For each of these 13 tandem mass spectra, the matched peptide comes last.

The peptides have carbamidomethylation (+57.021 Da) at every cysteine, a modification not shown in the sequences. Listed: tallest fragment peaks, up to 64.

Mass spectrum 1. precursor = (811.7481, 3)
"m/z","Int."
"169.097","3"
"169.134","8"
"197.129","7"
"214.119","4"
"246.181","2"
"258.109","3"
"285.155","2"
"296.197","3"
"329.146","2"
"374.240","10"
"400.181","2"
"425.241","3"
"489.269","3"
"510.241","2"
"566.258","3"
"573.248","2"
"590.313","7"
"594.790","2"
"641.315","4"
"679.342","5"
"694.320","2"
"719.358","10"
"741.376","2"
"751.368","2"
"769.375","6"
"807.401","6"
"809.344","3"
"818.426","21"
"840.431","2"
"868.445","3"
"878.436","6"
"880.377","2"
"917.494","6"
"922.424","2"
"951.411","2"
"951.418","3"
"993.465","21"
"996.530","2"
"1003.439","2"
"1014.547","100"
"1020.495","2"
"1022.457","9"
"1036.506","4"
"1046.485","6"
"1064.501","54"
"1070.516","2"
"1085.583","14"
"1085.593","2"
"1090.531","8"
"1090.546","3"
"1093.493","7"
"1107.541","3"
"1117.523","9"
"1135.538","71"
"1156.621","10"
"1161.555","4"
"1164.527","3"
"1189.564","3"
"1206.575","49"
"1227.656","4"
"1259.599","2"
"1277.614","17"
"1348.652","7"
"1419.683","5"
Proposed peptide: ALDEHIQADAAAAAAPVVETDGAVK
Assignment confidence: secure
Next best: -
Mods: none | Chemical formula: C104H169N29O38 | Backbone bonds with an ion: 18 of 24 | Order not shown by the fragments: A1-H5, G22-A23, V24-K25
Assignments: 169.097: int. AP, 169.134: int. PV-28, 197.129: int. PV, 214.119: int. AAA, 246.181: y2, 258.109: int. ADA, 285.155: int. AAAA, 296.197: int. PVV, 329.146: int. ADAA, 374.240: y4, 425.241: int. PVVE, 489.269: y5, 566.258: b5, 590.313: y6, 594.790: b12-18(2+), 641.315: int. PVVETD, 679.342: b6, 719.358: y7, 807.401: b7, 818.426: y8, 878.436: b8, 917.494: y9, 993.465: b9, 996.530: y10-18, 1014.547: y10, 1036.506: a10, 1046.485: b10-18, 1064.501: b10, 1085.583: y11, 1107.541: a11, 1117.523: b11-18, 1135.538: b11, 1156.621: y12, 1206.575: b12, 1227.656: y13, 1259.599: b13-18, 1277.614: b13, 1348.652: b14, 1419.683: b15

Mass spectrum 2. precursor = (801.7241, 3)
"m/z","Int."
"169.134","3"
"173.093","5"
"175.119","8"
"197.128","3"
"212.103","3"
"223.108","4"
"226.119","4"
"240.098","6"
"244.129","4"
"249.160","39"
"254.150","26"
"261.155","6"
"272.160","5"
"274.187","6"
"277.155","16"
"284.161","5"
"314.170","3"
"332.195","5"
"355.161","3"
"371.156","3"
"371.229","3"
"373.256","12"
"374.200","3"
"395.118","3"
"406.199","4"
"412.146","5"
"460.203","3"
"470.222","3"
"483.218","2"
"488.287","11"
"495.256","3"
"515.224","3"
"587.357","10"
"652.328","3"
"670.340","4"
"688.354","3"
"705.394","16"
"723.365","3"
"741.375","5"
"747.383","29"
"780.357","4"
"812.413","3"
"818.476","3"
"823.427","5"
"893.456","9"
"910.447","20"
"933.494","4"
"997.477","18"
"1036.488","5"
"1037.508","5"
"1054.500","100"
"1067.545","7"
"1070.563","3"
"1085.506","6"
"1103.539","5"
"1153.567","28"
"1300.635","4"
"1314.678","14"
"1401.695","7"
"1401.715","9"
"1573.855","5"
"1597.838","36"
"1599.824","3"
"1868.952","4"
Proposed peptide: ATVVDTTAAGDTFVGSYCVDVVR
Assignment confidence: secure
Next best: -
Mods: only the fixed ones | Chemical formula: C103H163N27O37S | Backbone bonds with an ion: 16 of 22 | Order not shown by the fragments: A1-T2, D5-T7, A8-D11
Assignments: 173.093: b2, 175.119: y1, 226.119: int. TAA-18, 244.129: int. TAA, 254.150: b3-18, 272.160: b3, 274.187: y2, 314.170: int. VVD, 371.229: b4, 373.256: y3, 374.200: y6(2+), 488.287: y4, 587.357: y5, 670.340: b7-18, 688.354: b7, 741.375: b8-18, 747.383: y6, 812.413: b9-18, 910.447: y7, 997.477: y8, 1036.488: y9-18, 1054.500: y9, 1085.506: b12-18, 1103.539: b12, 1153.567: y10, 1300.635: y11, 1401.695: y12

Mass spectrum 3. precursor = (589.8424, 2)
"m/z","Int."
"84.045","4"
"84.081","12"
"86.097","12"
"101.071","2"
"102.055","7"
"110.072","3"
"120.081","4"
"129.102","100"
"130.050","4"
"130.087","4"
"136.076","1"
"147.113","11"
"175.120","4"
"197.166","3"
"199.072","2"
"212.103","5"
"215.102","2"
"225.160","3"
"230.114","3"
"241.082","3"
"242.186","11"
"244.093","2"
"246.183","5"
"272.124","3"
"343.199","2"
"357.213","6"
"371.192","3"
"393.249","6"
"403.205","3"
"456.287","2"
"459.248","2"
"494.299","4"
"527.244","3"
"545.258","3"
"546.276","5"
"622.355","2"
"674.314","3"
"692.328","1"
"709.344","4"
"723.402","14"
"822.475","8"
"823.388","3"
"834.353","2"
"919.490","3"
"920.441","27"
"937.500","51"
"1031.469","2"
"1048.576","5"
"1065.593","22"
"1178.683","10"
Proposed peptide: LKDVTQTFVK
Assignment confidence: secure
Next best: -
Mods: none | Chemical formula: C54H91N13O16 | Backbone bonds with an ion: 9 of 9 | Order not shown by the fragments: none
Assignments: 84.045: immonium Q-17, 84.081: immonium K-17, 86.097: immonium L/I, 101.071: immonium Q, 120.081: immonium F, 129.102: y1-18, 130.087: y1-17, 147.113: y1, 212.103: int. TQ-18, 215.102: int. DV, 225.160: b2-17, 230.114: int. TQ, 242.186: b2, 246.183: y2, 343.199: b6(2+), 357.213: b3, 393.249: y3, 456.287: b4, 494.299: y4, 622.355: y5, 723.402: y6, 822.475: y7, 919.490: y8-18, 937.500: y8, 1048.576: y9-17, 1065.593: y9, 1178.683: precursor

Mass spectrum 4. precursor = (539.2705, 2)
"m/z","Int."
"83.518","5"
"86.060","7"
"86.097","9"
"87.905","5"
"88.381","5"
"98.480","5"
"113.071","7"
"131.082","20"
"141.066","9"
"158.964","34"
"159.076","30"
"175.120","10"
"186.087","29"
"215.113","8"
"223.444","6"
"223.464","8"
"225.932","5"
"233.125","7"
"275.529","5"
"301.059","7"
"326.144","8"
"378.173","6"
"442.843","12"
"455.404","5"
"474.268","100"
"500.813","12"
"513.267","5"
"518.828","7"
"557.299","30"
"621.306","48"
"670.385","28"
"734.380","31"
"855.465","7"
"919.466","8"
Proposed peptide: GTGQIM(+15.99)PTTR
Assignment confidence: secure
Next best: -
Mods: oxidation on M6 | Chemical formula: C43H76N14O16S | Backbone bonds with an ion: 5 of 9 | Order not shown by the fragments: G1-T2, G3-Q4, P7-T9
Assignments: 86.097: immonium L/I, 131.082: a2, 141.066: b2-18, 159.076: b2, 175.120: y1, 186.087: int. GQ, 326.144: b4-18, 474.268: y4, 621.306: y5, 670.385: y6-64, 734.380: y6, 855.465: y8-64, 919.466: y8

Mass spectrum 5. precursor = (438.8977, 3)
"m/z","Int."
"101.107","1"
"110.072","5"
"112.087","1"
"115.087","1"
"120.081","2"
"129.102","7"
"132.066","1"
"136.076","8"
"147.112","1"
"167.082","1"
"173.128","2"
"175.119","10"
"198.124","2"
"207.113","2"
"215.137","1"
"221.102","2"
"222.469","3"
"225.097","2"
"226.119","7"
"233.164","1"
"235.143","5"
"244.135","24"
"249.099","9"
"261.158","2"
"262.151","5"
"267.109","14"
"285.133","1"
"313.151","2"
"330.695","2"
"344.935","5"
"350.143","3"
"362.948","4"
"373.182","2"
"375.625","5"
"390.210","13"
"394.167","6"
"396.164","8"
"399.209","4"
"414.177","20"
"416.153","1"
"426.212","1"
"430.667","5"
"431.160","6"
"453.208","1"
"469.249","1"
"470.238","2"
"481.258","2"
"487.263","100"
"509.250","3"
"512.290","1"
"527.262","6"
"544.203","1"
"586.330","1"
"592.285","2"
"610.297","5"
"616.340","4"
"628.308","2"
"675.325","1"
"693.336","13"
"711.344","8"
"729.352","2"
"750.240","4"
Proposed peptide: EHFLTTVPQSR
Assignment confidence: secure
Next best: -
Mods: none | Chemical formula: C58H91N17O18 | Backbone bonds with an ion: 9 of 10 | Order not shown by the fragments: E1-H2
Assignments: 110.072: immonium H, 112.087: immonium R-17, 120.081: immonium F, 175.119: y1, 198.124: int. PQ-28, 215.137: int. LT, 226.119: int. PQ, 233.164: int. FL-28, 244.135: y4(2+), 249.099: b2-18, 261.158: int. FL, 262.151: y2, 267.109: b2, 285.133: int. HF, 313.151: int. PQS, 373.182: y3-17, 390.210: y3, 396.164: b3-18, 414.177: b3, 469.249: y4-18, 470.238: y4-17, 487.263: y4, 509.250: b4-18, 527.262: b4, 586.330: y5, 610.297: b5-18, 628.308: b5, 711.344: b6-18, 729.352: b6

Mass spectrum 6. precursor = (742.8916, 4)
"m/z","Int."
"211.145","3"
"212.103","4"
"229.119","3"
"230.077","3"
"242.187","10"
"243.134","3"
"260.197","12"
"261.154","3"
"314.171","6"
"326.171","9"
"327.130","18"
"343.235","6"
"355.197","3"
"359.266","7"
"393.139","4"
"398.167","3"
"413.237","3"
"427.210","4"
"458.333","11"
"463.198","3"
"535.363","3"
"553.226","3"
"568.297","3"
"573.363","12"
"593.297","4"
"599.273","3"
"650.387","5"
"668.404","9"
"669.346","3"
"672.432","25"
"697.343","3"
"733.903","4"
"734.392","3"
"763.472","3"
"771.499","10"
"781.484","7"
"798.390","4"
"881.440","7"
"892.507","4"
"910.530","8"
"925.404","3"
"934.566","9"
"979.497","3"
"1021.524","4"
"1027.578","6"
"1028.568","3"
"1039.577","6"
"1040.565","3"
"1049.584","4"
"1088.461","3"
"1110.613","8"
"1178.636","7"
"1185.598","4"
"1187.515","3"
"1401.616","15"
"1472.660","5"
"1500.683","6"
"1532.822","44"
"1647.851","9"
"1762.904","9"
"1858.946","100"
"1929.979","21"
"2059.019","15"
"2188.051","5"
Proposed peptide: LKTPIDLEEAPNDPEKEDYVVDVVLK
Assignment confidence: secure
Next best: -
Mods: none | Chemical formula: C133H214N30O46 | Backbone bonds with an ion: 19 of 25 | Order not shown by the fragments: L1-K2, P4-D6, P14-K16, L25-K26
Assignments: 211.145: int. PI, 212.103: int. PN, 229.119: int. ID, 230.077: int. ND, 242.187: b2, 243.134: int. LE, 260.197: y2, 314.171: int. VVD, 326.171: int. PID, 327.130: int. PND, 343.235: b3, 355.197: int. PEK, 359.266: y3, 398.167: int. APND, 413.237: int. VVDV, 458.333: y4, 535.363: b5-18, 553.226: int. PNDPE, 568.297: int. PIDLE, 573.363: y5, 599.273: int. PEKED, 650.387: b6-18, 668.404: b6, 672.432: y6, 697.343: int. PIDLEE, 763.472: b7-18, 771.499: y7, 781.484: b7, 881.440: y15(2+), 892.507: b8-18, 910.530: b8, 934.566: y8, 1039.577: b9, 1049.584: y9, 1110.613: b10, 1178.636: y10, 1532.822: y13, 1647.851: y14, 1858.946: y16, 1929.979: y17, 2059.019: y18, 2188.051: y19

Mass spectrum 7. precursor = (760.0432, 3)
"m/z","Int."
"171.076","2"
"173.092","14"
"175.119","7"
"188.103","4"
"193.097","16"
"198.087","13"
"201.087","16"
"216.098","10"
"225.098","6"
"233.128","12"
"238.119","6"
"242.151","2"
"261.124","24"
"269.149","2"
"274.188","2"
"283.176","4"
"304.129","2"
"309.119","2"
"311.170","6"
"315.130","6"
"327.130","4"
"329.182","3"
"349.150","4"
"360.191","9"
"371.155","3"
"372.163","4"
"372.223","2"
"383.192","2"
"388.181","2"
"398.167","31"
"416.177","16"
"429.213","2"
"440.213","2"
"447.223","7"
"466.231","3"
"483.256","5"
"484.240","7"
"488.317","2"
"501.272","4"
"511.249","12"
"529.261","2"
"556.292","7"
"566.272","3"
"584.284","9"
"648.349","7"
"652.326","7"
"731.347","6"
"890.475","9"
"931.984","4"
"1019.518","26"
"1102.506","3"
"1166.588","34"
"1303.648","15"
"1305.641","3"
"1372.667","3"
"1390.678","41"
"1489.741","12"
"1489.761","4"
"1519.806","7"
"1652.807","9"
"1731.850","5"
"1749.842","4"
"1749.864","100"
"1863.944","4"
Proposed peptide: AENTIPYVSHFEEICTLVR
Assignment confidence: secure
Next best: -
Mods: only the fixed ones | Chemical formula: C101H156N26O32S | Backbone bonds with an ion: 15 of 18 | Order not shown by the fragments: A1-E2, E13-I14, T16-L17
Assignments: 173.092: a2, 175.119: y1, 188.103: int. NT-28, 198.087: int. NT-18, 201.087: b2, 216.098: int. NT, 225.098: int. SH, 233.128: int. PY-28, 261.124: int. PY, 274.188: y2, 311.170: int. NTI-18, 315.130: b3, 329.182: int. NTI, 360.191: int. PYV, 388.181: a4, 398.167: b4-18, 416.177: b4, 447.223: int. PYVS, 488.317: y4, 511.249: b5-18, 529.261: b5, 584.284: int. PYVSH, 648.349: y5, 652.326: y10(2+), 731.347: int. PYVSHF, 890.475: y7, 931.984: y15(2+), 1019.518: y8, 1166.588: y9, 1303.648: y10, 1372.667: y11-18, 1390.678: y11, 1489.741: y12, 1652.807: y13, 1731.850: y14-18, 1749.864: y14

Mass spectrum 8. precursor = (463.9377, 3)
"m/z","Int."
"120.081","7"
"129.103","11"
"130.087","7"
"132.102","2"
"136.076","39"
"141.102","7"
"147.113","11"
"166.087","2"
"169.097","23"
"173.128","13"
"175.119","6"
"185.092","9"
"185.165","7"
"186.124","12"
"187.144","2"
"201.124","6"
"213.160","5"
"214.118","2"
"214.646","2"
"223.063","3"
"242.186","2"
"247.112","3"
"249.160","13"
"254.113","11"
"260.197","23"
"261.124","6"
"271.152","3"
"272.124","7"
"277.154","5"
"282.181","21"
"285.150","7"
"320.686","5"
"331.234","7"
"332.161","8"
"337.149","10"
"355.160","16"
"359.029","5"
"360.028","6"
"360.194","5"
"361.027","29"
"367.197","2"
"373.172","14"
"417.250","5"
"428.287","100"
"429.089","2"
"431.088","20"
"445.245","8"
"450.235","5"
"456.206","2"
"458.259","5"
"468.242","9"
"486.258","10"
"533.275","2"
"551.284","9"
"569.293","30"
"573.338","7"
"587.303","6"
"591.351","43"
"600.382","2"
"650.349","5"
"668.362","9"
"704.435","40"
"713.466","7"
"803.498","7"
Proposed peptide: PSSTLTVLYPALK
Assignment confidence: secure
Next best: -
Mods: none | Chemical formula: C65H108N14O19 | Backbone bonds with an ion: 11 of 12 | Order not shown by the fragments: P1-S2
Assignments: 129.103: y1-18, 130.087: y1-17, 136.076: immonium Y, 141.102: int. PA-28, 147.113: y1, 169.097: int. PA, 173.128: int. TV-28, 185.092: b2, 185.165: int. VL-28, 201.124: int. TV, 213.160: int. VL, 214.646: y4(2+), 242.186: y2-18, 249.160: int. LY-28, 254.113: b3-18, 260.197: y2, 261.124: int. YP, 272.124: b3, 277.154: int. LY, 282.181: int. PAL, 331.234: y3, 332.161: int. YPA, 355.160: b4-18, 373.172: b4, 428.287: y4, 445.245: int. LYPA, 458.259: precursor-17(3+), 468.242: b5-18, 486.258: b5, 569.293: b6-18, 587.303: b6, 591.351: y5, 668.362: b7-18, 704.435: y6, 803.498: y7

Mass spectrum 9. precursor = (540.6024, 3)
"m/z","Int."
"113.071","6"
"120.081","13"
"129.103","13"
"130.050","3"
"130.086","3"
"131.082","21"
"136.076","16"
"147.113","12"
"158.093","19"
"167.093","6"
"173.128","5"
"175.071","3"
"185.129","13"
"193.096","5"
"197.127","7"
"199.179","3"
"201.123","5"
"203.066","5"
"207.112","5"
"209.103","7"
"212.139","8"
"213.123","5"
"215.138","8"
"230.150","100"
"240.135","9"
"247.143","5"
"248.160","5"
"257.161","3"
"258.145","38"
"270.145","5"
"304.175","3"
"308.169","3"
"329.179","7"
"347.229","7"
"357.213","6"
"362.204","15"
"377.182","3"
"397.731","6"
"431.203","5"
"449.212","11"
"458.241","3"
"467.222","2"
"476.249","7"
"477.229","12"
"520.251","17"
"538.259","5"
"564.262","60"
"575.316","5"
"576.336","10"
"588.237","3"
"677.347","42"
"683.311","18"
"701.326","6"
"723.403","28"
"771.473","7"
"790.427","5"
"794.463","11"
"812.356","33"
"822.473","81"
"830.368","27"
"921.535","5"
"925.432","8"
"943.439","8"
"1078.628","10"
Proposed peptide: EISHAYEILSDSQK
Assignment confidence: secure
Next best: -
Mods: none | Chemical formula: C70H110N18O26 | Backbone bonds with an ion: 9 of 13 | Order not shown by the fragments: E1-H4, S12-Q13
Assignments: 129.103: y1-18, 130.086: y1-17, 136.076: immonium Y, 147.113: y1, 173.128: int. IS-28, 175.071: int. SD-28, 201.123: int. IS, 203.066: int. SD, 209.103: int. HA, 215.138: a2, 257.161: y2-18, 258.145: y2-17, 362.204: y3, 449.212: b4-18, 467.222: b4, 477.229: y4, 520.251: b5-18, 538.259: b5, 564.262: y5, 677.347: y6, 683.311: b6-18, 701.326: b6, 790.427: y7, 812.356: b7-18, 830.368: b7, 925.432: b8-18

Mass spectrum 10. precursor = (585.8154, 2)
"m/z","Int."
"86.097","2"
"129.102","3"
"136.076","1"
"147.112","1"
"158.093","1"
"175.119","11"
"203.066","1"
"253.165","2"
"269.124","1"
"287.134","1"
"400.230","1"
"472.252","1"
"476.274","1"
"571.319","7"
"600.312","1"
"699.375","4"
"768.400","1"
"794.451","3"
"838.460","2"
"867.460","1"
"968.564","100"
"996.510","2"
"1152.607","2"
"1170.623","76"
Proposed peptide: SDLRQPAVER
Assignment confidence: secure
Next best: -
Mods: none | Chemical formula: C48H83N17O17 | Backbone bonds with an ion: 6 of 9 | Order not shown by the fragments: S1-D2, L3-R4, P6-A7
Assignments: 86.097: immonium L/I, 158.093: y1-17, 175.119: y1, 203.066: b2, 287.134: y2-17, 472.252: b4, 476.274: y8-17(2+), 571.319: y5, 600.312: b5, 699.375: y6, 768.400: b7, 838.460: y7-17, 867.460: b8, 968.564: y8, 996.510: b9, 1170.623: precursor

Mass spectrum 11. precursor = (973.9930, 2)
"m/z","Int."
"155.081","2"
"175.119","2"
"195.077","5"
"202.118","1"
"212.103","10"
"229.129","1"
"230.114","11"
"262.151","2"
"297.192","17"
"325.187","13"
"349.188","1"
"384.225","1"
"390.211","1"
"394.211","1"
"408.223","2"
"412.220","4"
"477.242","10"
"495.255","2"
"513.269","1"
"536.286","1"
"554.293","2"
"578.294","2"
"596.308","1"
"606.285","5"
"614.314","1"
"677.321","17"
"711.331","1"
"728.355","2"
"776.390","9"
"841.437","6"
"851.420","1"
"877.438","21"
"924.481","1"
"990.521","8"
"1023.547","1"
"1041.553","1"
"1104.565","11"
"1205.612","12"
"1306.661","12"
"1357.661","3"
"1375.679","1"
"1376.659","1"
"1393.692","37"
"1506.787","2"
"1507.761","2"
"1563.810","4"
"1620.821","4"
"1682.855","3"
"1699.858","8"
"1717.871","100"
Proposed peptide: TQPGGISTTNLTVAESQSR
Assignment confidence: secure
Next best: -
Mods: none | Chemical formula: C79H135N25O32 | Backbone bonds with an ion: 17 of 18 | Order not shown by the fragments: T1-Q2
Assignments: 155.081: int. PG, 175.119: y1, 202.118: a2, 212.103: b2-18, 230.114: b2, 262.151: y2, 325.187: int. PGGI, 390.211: y3, 412.220: int. PGGIS, 477.242: y4, 513.269: int. PGGIST, 536.286: b6-18, 554.293: b6, 606.285: y5, 677.321: y6, 776.390: y7, 877.438: y8, 990.521: y9, 1104.565: y10, 1205.612: y11, 1306.661: y12, 1375.679: y13-18, 1376.659: y13-17, 1393.692: y13, 1506.787: y14, 1563.810: y15, 1620.821: y16, 1699.858: y17-18, 1717.871: y17

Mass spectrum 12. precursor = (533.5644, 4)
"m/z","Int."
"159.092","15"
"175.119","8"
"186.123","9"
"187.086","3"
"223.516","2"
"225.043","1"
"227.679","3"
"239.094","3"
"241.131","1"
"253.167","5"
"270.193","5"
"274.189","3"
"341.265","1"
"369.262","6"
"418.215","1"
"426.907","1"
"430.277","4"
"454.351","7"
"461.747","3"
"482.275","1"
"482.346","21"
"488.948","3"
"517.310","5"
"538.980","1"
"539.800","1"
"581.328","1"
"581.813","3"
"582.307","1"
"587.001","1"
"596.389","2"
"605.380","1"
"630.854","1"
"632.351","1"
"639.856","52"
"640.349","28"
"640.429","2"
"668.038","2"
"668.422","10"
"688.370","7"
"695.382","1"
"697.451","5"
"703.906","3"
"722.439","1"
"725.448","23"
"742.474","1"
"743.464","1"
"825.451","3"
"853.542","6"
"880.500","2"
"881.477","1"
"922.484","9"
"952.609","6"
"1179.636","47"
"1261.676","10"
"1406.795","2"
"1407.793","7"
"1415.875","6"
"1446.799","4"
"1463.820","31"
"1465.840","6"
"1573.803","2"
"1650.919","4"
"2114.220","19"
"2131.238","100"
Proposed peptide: IRVIWGKVTRPHGNSGVVR
Assignment confidence: secure
Next best: -
Mods: none | Chemical formula: C95H159N33O23 | Backbone bonds with an ion: 15 of 18 | Order not shown by the fragments: I1-R2, P11-H12, G13-N14
Assignments: 159.092: immonium W, 175.119: y1, 186.123: int. GK, 253.167: b2-17, 270.193: b2, 274.189: y2, 341.265: a3, 369.262: b3, 426.907: y12(3+), 430.277: y4, 454.351: a4, 461.747: y9(2+), 482.346: b4, 517.310: y5, 538.980: b14(3+), 539.800: y10(2+), 581.813: y11-17(2+), 587.001: b16(3+), 605.380: b10(2+), 630.854: y12-18(2+), 639.856: y12(2+), 640.429: a5, 668.422: b5, 688.370: y7, 695.382: y13-17(2+), 697.451: a6, 703.906: y13(2+), 722.439: b12(2+), 725.448: b6, 825.451: y15(2+), 853.542: b7, 922.484: y9, 952.609: b8, 1179.636: y11, 1261.676: y12-17, 1406.795: y13, 1446.799: y14-17, 1463.820: y14, 2131.238: precursor

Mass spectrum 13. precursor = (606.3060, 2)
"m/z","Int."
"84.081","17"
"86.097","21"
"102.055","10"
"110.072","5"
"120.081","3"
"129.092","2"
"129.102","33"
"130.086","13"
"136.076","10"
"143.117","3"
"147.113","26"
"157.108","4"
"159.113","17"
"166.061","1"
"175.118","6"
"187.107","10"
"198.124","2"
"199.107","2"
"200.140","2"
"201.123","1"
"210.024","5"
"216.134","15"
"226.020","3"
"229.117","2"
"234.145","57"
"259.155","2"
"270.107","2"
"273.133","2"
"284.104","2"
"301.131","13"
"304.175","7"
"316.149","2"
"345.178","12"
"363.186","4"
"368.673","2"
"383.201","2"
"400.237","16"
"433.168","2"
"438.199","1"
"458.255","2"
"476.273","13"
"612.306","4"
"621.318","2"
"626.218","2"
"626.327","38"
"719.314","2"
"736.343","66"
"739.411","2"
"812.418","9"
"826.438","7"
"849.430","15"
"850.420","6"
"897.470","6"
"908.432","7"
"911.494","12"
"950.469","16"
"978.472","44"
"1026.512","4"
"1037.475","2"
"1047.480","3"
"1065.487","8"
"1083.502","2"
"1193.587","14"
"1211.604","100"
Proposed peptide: RFPGYDIESK
Assignment confidence: secure
Next best: -
Mods: none | Chemical formula: C55H82N14O17 | Backbone bonds with an ion: 7 of 9 | Order not shown by the fragments: R1-F2, P3-G4
Assignments: 84.081: immonium K-17, 86.097: immonium L/I, 102.055: immonium E, 120.081: immonium F, 129.102: y1-18, 130.086: y1-17, 136.076: immonium Y, 147.113: y1, 201.123: int. DI-28, 216.134: y2-18, 229.117: int. DI, 234.145: y2, 304.175: b2, 345.178: y3-18, 363.186: y3, 368.673: b6(2+), 458.255: b4, 476.273: y4, 621.318: b5, 719.314: b6-17, 736.343: b6, 849.430: b7, 908.432: y8, 950.469: a8, 978.472: b8, 1037.475: y9-18, 1047.480: b9-18, 1065.487: b9, 1211.604: precursor

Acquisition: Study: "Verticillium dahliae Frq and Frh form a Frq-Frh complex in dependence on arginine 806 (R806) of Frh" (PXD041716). Taxonomy: Verticillium dahliae JR2. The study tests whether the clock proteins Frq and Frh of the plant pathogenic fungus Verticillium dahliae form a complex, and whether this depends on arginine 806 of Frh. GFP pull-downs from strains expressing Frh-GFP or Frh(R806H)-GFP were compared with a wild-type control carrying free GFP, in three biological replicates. Cleaved with trypsin. The instrument was Q Exactive HF. These are deconvoluted peaks, so an ion of higher charge, the precursor included, can appear at its 1+ m/z.